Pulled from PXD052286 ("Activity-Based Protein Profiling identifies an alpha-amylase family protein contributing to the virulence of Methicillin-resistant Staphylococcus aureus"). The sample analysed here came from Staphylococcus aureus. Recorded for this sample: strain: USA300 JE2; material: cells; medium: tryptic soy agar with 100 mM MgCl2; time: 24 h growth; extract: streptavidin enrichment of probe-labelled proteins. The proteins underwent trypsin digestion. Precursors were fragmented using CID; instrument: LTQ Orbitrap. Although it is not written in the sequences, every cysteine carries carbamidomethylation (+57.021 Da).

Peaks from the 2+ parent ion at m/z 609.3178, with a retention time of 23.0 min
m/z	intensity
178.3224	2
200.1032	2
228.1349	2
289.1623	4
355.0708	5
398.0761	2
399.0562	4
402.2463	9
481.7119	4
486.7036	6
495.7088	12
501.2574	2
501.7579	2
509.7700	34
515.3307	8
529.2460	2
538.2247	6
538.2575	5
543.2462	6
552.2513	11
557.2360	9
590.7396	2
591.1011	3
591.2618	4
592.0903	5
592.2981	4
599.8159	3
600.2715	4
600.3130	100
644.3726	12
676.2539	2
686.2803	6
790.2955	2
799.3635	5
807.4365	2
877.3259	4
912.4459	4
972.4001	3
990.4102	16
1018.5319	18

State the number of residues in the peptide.
Peptide length = 10 residues.

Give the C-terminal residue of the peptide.
That is arginine (R).

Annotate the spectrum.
{"y2": 289.16, "y3": 402.25, "y4": 515.33, "y5": 644.37, "y6": 807.44, "y8": 1018.53, "y8++": 509.77, "b2": 200.10, "y8-NH3++": 501.26, "b5-NH3": 557.24, "b6-NH3": 686.28, "b7-NH3": 799.36, "b8-NH3": 912.45, "prec-H2O++": 600.31, "internal IN": 228.13, "y8-NH3++ isotope": 501.76}

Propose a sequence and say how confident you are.
QAPNYEIINR - high

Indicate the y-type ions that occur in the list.
y2, y3, y4, y5, y6 and y8.

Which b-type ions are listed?
b2.

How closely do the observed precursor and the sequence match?
+0.8 ppm, based on a calculated m/z of 609.3173.